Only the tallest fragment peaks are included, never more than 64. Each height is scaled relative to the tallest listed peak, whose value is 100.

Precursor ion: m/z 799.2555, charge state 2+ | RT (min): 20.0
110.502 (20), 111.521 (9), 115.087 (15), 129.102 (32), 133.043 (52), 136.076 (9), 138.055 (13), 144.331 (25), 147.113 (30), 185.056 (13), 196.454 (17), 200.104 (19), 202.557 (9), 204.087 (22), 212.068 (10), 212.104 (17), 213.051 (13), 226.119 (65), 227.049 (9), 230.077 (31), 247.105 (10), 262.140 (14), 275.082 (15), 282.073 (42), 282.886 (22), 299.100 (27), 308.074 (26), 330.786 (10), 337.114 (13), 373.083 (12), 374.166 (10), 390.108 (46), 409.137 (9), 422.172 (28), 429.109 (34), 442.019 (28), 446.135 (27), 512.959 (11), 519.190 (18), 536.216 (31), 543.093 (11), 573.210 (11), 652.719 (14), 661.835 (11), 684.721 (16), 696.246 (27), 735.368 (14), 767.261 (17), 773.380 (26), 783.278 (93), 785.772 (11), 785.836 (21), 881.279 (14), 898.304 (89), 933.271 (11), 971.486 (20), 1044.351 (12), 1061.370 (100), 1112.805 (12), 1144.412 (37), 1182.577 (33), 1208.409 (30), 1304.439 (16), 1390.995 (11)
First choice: DNC[Carbamidomethyl]M[Oxidation]YDSC[Carbamidomethyl]NC[Carbamidomethyl]DK
Confidence: 99%
Modified residues: carbamidomethylation on C3, oxidation on M4, carbamidomethylation on C8 and carbamidomethylation on C10
Molecular formula: C58H88N18O27S4
Mass error: +1.0 ppm
Explained intensity: 55%
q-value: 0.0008
Protein: VWFD domain-containing protein (A0A671UB16)
Protein positions: 537-548
Observed mass: 1596.496 Da
Fragment annotation: 129.102 y1-H2O+, 133.043 imm. C(cam), 136.076 imm. Y, 147.113 y1+, 212.068 b2-H2O+, 213.051 b2-NH3+, 230.077 b2+, 262.140 y2+, 275.082 int NC[Carbamidomethyl], 308.074 int C[Carbamidomethyl]M[Oxidation], 373.083 b3-NH3+, 390.108 b3+, 422.172 y3+, 519.190 y4-NH3+, 536.216 y4+, 652.719 y10-CH4SO++, 684.721 y10++, 696.246 y5+, 767.261 p-CH4SO++, 783.278 y6+, 881.279 y7-NH3+, 898.304 y7+, 1044.351 y8-NH3+, 1061.370 y8+, 1144.412 y9-CH4SO+, 1208.409 y9+, 1304.439 y10-CH4SO+

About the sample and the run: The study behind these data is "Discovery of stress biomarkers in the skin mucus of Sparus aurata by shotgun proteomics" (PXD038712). This sample is of Sparus aurata origin. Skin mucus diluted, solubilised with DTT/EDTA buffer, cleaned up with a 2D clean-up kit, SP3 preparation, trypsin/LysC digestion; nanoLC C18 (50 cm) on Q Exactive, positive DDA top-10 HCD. Sample conditions: material: skin mucus; treatment: hypoxia. The enzyme used for digestion was trypsin. Spectra were acquired on Q Exactive.